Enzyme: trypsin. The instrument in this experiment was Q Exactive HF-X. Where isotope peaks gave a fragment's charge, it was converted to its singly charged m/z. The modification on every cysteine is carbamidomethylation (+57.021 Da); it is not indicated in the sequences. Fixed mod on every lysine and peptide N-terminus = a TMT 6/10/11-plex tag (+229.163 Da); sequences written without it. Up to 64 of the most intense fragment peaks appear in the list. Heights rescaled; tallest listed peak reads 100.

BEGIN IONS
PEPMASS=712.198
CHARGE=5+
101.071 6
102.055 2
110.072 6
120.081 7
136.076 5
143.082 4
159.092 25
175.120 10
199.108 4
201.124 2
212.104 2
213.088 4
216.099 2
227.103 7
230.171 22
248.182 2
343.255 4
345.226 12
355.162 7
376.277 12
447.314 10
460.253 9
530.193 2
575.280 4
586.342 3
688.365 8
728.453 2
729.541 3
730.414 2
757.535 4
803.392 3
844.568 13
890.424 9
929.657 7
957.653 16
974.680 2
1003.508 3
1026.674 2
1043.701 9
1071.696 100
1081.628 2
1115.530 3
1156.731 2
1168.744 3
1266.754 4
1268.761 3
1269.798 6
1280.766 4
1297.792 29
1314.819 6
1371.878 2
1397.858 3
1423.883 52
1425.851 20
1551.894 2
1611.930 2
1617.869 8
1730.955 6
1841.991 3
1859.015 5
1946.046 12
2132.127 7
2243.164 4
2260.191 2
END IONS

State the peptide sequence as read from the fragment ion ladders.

Precursor record: m/z 712.198 | charge 5+ | neutral mass 3555.954 Da.

y ladder as read from the C-terminus, with water plus a proton (19.018) as the base:
y1 175.120: +156.102 = R
y3 345.226: +170.106 = possibly A + V, or G + L/I
y4 460.253: +115.027 = D
y5 575.280: +115.027 = D
y6 688.365: +113.085 = L/I
y7 803.392: +115.027 = D
y8 890.424: +87.032 = S
y9 1003.508: +113.084 = L/I
y 1617.869: +614.361 = a stretch of undetermined residues
y 1730.955: +113.086 = L/I
y 1859.015: +128.060 = Q
y 1946.046: +87.031 = S
y 2132.127: +186.081 = W
y 2260.191: +128.064 = Q
Gap from the last y ion to MH+: 1296.77 = a stretch of undetermined residues

Beginning at a proton (1.007), read the b ions from the N-terminus:
b 757.535: +756.528 = a stretch of undetermined residues
b 844.568: +87.033 = S
b 957.653: +113.085 = L/I
b 1071.696: +114.043 = N
b 1168.744: +97.048 = P
b 1297.792: +129.048 = E
b 1425.851: +128.059 = Q
b 1611.930: +186.079 = W

So far the sequence reads {756.528}SLNPEQWSQL{614.361}LSDLDD{170.106}R, with masses in place of the unread parts. L = Leu or Ile.

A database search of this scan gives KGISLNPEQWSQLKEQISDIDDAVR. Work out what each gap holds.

756.528 = [+229.1629]-K[+229.1629]GI (calculated 756.526)
614.361 = K[+229.1629]EQ (calculated 614.359)
170.106 = AV (calculated 170.106)
Total: 3555.951 Da calculated, 3555.954 Da from the precursor.

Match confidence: very strong, 99%
Fragment ions: 175.120 [y1], 345.226 [y3], 460.253 [y4], 575.280 [y5], 688.365 [y6], 803.392 [y7], 890.424 [y8], 1003.508 [y9], 1617.869 [y12], 1730.955 [y13], 1859.015 [y14], 1946.046 [y15], 2132.127 [y16], 2260.191 [y17], 757.535 [b3], 844.568 [b4], 957.653 [b5], 1071.696 [b6], 1168.744 [b7], 1297.792 [b8], 1425.851 [b9], 1611.930 [b10], 1841.991 [y14-NH3], 2243.164 [y17-NH3], 1280.766 [b8-NH3], 729.541 [a3], 929.657 [a5], 1043.701 [a6], 1269.798 [a8], 1397.858 [a9], 199.108 [int(PE-CO)], 201.124 [int(IS)], 212.104 [int(NP)], 216.099 [int(SQ)], 227.103 [int(PE)], 355.162 [int(PEQ)], 728.453 [int(QLKE)], 101.071 [imm Q], 102.055 [imm E], 159.092 [imm W], 230.171 [tag ion]